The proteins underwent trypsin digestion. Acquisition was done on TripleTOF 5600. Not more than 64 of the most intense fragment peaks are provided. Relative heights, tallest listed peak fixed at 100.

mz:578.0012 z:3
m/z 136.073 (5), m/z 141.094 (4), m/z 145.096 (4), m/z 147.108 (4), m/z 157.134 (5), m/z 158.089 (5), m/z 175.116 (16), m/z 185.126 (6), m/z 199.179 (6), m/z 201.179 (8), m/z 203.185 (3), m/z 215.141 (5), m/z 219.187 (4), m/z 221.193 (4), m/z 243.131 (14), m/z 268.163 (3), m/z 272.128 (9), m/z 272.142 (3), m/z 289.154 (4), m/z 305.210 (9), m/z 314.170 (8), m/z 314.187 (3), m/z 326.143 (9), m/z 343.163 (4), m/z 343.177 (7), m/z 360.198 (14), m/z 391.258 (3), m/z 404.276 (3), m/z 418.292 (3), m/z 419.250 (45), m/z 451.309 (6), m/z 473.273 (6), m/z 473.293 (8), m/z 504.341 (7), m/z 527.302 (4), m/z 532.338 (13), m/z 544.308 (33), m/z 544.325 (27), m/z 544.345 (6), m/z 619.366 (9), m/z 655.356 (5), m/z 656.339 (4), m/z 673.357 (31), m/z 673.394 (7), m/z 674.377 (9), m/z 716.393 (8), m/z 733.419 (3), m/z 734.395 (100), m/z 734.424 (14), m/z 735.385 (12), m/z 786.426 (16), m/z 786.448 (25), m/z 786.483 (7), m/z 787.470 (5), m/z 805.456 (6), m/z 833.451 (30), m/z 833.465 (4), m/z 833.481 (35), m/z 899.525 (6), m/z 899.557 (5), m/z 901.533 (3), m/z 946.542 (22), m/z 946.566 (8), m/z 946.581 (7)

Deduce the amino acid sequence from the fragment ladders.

The precursor at m/z 578.0012 with charge 3+ has a neutral mass of 1730.982 Da.

With water plus a proton (19.018) as the starting point, the y ladder from the C-terminus reads:
y1 175.116: +156.098 = R
y3 360.198: +185.082 = possibly A + N, or G + Q (order not shown)
y4 473.273: +113.075 = L/I
y5 544.325: +71.052 = A
y6 673.357: +129.032 = E
y7 786.448: +113.091 = L/I
y8 899.525: +113.077 = L/I
The last y ion falls 832.46 short of MH+, which corresponds to a gap of unknown composition

b series, N-terminal residue first, counted from a proton (1.007):
b1 419.250: +418.243 = N with the terminal +304.21
b2 532.338: +113.088 = L/I
b3 619.366: +87.028 = S
b4 734.395: +115.029 = D
b5 833.465: +99.070 = V
b6 946.542: +113.077 = L/I

That gives (itraq8)-NLSDVLLEAL<185.082>R; these steps do not settle the rest. Read L as L or I.

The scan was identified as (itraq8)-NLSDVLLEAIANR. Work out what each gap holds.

185.082: AN, 185.080 by calculation
Calculated mass 1730.983 Da; observed 1730.982 Da.

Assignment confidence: 99%
Peaks accounted for: 157.134 [int AI-28], 158.089 [y1-17], 175.116 [y1], 185.126 [int AI], 243.131 [int LE], 272.128 [y2-17], 305.210 [cleaved tag], 314.170 [int LEA], 343.177 [y3-17], 360.198 [y3], 391.258 [a1], 419.250 [b1], 473.273 [y4], 504.341 [a2], 527.302 [y5-17], 532.338 [b2], 544.325 [y5], 619.366 [b3], 655.356 [y6-18], 656.339 [y6-17], 673.357 [y6], 716.393 [b4-18], 734.395 [b4], 786.448 [y7], 833.465 [b5], 899.525 [y8], 946.542 [b6]